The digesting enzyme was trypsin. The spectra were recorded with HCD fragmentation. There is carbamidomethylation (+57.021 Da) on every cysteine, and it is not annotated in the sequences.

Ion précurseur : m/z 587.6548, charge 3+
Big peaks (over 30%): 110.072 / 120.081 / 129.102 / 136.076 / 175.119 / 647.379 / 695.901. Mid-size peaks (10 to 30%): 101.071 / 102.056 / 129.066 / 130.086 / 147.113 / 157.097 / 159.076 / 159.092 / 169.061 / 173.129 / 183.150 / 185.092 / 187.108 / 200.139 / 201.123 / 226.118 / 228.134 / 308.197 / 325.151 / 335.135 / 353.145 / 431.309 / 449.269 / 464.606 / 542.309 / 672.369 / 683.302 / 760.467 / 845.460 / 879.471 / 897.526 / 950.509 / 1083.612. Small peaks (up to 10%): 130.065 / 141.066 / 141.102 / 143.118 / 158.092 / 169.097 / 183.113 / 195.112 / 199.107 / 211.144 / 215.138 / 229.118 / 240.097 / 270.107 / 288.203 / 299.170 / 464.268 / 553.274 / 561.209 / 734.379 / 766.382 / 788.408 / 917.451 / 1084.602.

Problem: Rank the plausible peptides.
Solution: [-17.0265]-QGTTPPIWHLTDKKR
Posterior probability: 99%
Alternative assignments: none close

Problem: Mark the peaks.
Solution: [(175.119, "y1+"), (647.379, "y5+"), (695.901, "y11++"), (110.072, "imm(H)"), (897.526, "y7+"), (760.467, "y6+"), (353.145, "b4-H2O+"), (431.309, "y3+"), (159.092, "imm(W)"), (101.071, "imm(Q)"), (542.309, "y8++"), (1083.612, "y8+"), (169.061, "b2+"), (449.269, "y7++"), (308.197, "internal PPI"), (141.066, "a2+"), (158.092, "y1-NH3+"), (270.107, "b3+")]

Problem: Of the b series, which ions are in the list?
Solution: b2 and b3.

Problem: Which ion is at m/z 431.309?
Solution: m/z 431.309 = y3+; the last 3 residues (KKR), charge 1+.